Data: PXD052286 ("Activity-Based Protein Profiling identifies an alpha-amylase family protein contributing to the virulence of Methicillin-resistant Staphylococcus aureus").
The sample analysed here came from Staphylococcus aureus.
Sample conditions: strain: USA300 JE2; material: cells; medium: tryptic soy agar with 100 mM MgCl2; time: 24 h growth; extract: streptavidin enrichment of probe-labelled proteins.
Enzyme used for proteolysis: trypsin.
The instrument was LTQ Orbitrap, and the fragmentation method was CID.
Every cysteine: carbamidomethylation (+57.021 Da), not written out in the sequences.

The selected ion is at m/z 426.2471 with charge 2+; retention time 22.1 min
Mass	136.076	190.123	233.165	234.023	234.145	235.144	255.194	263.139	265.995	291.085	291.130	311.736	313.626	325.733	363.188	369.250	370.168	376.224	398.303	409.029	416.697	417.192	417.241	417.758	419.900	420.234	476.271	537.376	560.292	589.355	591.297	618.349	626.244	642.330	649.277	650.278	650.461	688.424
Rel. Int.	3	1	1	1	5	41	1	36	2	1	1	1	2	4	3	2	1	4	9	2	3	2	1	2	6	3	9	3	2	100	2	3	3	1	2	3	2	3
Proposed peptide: YVLIESK
Confidence: near certain
Calculated monoisotopic mass: 850.4800 Da | Precursor error: -0.4 ppm | Intensity explained: 76% | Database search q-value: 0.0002 | Neutral mass: 850.480 Da | Order taken from the database: S6-K7
Fragment annotation:
- Imm-Y, 136.076
- y2, 234.145
- a2, 235.144
- b2, 263.139
- y3, 363.188
- b3, 376.224
- precursor-H2O(2+), 417.241
- y4, 476.271
- y5, 589.355
- b5, 618.349
- y6, 688.424